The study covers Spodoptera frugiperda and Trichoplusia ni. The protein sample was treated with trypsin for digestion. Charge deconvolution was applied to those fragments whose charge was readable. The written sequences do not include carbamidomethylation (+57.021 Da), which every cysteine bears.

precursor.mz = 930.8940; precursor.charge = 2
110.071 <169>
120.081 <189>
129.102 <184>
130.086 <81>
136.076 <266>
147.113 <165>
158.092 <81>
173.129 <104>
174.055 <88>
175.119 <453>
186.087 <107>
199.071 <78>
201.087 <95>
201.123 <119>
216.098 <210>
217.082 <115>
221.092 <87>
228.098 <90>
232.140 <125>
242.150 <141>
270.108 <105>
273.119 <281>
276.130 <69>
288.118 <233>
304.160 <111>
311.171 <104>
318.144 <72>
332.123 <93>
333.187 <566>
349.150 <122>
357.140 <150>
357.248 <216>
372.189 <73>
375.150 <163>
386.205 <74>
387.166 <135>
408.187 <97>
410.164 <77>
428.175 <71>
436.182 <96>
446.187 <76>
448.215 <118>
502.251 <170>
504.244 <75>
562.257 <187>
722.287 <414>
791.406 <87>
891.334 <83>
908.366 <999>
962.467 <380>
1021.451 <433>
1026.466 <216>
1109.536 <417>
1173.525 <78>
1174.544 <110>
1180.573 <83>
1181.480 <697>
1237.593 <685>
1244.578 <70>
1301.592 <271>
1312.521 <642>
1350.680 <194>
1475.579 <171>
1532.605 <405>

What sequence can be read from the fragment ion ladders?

The precursor, m/z 930.8940 with charge state 2+, has neutral mass 1859.773 Da.

y ions, from the C-terminus, starting at water plus a proton (19.018):
y1 175.119: +156.101 = R
y2 232.140: +57.021 = G
y3 333.187: +101.047 = T
y4 448.215: +115.028 = D
y5 562.257: +114.042 = N
y6 722.287: +160.030 = C(+57.02)
y7 908.366: +186.079 = W
y8 1021.451: +113.085 = L/I
y9 1181.480: +160.029 = C(+57.02)
y10 1312.521: +131.041 = M
y11 1475.579: +163.058 = Y
y12 1532.605: +57.026 = G
From the last y ion to the intact peptide (MH+): 328.18 = an unread stretch

In the b series, reading runs from the N-terminus and begins at a proton (1.007):
b2 201.123: +200.116 = a gap (could be L/I + S, or T + V, in either order)
b4 386.205: +185.082 = a gap (could be A + N, or G + Q, in either order)

Given the precursor mass, the b ion at 201.123 and the y ion at 1532.605 break bonds that are 128.06 apart: Q

Sequence with mass gaps: <gap 200.116>QGYMCLWCNDTGR. Read L as L or I.

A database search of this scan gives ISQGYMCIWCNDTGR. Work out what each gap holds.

- IS: calculated 200.116, observed 200.116
The whole peptide comes to 1859.775 Da, against 1859.773 measured.

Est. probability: 99%
Explained peaks:
Y immonium	136.076
y1-17	158.092
a2	173.129
y1	175.119
int(QG)	186.087
int(DT-18)	199.071
b2	201.123
int(SQ)	216.098
int(DT)	217.082
int(GY)	221.092
y2	232.140
int(SQG)	273.119
b3-18	311.171
y3	333.187
int(QGY)	349.150
b4	386.205
int(SQGY)	436.182
y4	448.215
y5	562.257
y6	722.287
y7-17	891.334
y7	908.366
y8	1021.451
y9	1181.480
y10	1312.521
y11	1475.579
y12	1532.605